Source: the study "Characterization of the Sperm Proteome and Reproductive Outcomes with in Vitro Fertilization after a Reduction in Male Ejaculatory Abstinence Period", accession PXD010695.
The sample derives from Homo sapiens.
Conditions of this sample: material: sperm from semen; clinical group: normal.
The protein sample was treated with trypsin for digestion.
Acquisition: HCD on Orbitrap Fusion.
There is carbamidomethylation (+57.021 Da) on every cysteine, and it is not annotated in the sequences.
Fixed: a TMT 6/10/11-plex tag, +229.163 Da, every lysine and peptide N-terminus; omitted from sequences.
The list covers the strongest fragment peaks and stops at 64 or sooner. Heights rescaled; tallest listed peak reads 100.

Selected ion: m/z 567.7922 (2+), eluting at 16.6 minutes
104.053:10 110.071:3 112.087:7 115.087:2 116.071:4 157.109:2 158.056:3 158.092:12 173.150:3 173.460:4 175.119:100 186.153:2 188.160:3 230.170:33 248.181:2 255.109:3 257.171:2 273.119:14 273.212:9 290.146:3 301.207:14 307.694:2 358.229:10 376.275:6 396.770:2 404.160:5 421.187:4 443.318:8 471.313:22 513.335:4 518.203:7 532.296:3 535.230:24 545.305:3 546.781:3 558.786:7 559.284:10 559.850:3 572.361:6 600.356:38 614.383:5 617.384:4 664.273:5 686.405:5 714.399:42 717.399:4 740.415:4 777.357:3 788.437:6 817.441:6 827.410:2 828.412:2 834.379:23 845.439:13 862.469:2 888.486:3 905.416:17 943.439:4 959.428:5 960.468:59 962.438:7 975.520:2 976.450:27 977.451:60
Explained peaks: 104.05 (immonium M), 112.09 (immonium R-NH3), 157.11 (y1-H2O+), 158.09 (y1-NH3+), 175.12 (y1+), 230.17 (cleaved tag), 273.12 (y2-NH3+), 273.21 (a1+), 290.15 (y2+), 301.21 (b1+), 358.23 (b2+), 404.16 (y3-NH3+), 421.19 (y3+), 443.32 (a3+), 471.31 (b3+), 518.20 (y4-NH3+), 535.23 (y4+), 558.79 (precursor-H2O++), 559.28 (precursor-NH3++), 572.36 (a4+), 600.36 (b4+), 664.27 (y5+), 686.41 (a5+), 714.40 (b5+), 777.36 (y6+), 817.44 (a6+), 828.41 (b6-NH3+), 834.38 (y7+), 845.44 (b6+), 943.44 (b7-NH3+), 960.47 (b7+)
Candidates, best first:
1. AGLENMDR (prob. 99%)
PTMs: only the fixed ones | Calculated mass: 1133.5702 Da | Precursor mass error: -0.3 ppm | Protein match: Fatty-acid amide hydrolase 1 (FAAH, O00519) | Protein positions: 50-57 | Taxon: Homo sapiens | Measured neutral mass: 1133.570 Da